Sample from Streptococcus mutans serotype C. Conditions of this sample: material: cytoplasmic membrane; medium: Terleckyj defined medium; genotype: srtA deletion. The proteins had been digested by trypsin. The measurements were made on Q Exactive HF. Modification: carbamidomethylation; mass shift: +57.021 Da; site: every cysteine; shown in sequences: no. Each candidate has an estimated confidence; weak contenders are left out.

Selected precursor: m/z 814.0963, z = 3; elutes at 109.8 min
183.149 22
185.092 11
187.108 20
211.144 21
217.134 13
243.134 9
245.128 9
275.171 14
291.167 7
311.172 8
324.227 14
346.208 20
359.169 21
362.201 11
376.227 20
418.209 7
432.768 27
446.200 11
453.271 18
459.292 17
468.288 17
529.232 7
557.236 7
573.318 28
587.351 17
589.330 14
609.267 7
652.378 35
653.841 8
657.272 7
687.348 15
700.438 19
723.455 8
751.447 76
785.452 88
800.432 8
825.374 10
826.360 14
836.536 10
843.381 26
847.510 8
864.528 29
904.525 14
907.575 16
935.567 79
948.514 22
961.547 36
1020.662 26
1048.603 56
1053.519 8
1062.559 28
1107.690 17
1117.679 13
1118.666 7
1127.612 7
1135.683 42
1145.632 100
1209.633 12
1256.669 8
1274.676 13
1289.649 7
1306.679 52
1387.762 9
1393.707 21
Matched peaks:
* 275.171 = y3 +GAK
* 346.208 = y4 +A
* 459.292 = y5 +I
* 587.351 = y6 +Q
* 700.438 = y7 +L
* 847.510 = y8 +F
* 904.525 = y9 +G
* 961.547 = y10 +G
* 1145.632 = y12 +PS
* 573.318 = y12++
* 1274.676 = y13 +E
* 1387.762 = y14 +L
* 187.108 = b2 +SV
* 843.381 = b8
* 1053.519 = b10 +PL
* 1127.612 = y12-H2O
* 1256.669 = y13-H2O
* 825.374 = b8-H2O
* 826.360 = b8-NH3
* 324.227 = internal-PLL
* 446.200 = internal-PSGGF
* 453.271 = internal-PLLE
Top hit: SVLDENGQPLLEPSGGFLQIAGAK (confidence 0.99)
PTMs: none; Mass error: +1.0 ppm; Share of listed intensity explained: 32%; Backbone bonds with an ion: 13 of 23; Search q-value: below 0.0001; Protein match: 5'-nucleotidase (SMU_1213c, Q8CVC5); Position in protein: 515-538; Species: Streptococcus mutans; Measured neutral mass: 2439.267 Da
Probably co-isolated: REPVGLVLAISPFNYPVNLAGSK [z=3] - y3 291.167, y4 362.201, y6 589.330, b6 652.378, b7 751.447, y8 785.452, b8 864.528, b9 935.567, y9 948.514, y10 1062.559, b11 1135.683, y11 1209.633, y12 1306.679, y13 1393.707